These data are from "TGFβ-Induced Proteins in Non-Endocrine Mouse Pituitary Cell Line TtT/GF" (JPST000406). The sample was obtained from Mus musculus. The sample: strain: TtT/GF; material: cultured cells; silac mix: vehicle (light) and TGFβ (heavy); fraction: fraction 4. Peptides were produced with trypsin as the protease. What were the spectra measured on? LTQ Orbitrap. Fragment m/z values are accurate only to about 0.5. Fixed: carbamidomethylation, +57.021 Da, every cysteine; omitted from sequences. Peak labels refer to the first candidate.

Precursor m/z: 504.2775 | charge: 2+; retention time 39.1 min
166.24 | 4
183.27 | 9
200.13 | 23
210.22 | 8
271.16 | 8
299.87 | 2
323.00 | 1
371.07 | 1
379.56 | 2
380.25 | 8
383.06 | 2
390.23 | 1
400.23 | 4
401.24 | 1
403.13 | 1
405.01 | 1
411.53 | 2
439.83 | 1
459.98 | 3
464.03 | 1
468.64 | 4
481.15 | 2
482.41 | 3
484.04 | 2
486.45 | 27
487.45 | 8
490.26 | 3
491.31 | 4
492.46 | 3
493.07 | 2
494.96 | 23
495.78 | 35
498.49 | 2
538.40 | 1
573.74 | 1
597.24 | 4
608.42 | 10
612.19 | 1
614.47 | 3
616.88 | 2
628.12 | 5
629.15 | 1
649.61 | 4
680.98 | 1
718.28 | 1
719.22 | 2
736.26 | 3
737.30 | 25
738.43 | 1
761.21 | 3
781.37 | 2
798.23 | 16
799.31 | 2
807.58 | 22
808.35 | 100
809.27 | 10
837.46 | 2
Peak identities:
210.22: y2 +GK(+6)
380.25: y4 +GL
608.42: y6 +VE
737.30: y7 +E
808.35: y8 +A
200.13: b2 +AQ
271.16: b3 +A
400.23: b4 +E
628.12: b6 +VE
798.23: b8 +GL
491.31: y5-18
183.27: b2-17
482.41: b5-17
401.24: b4 iso1
629.15: b6 iso1
738.43: y7 iso1
799.31: b8 iso1
809.27: y8 iso1
First choice: AQAEVEGLGK(+6), very strong, 99%
Modifications: a heavy SILAC label on K10
Bonds covered: 5 of 9
Protein's organism: Mus musculus
Observed mass: 1006.540 Da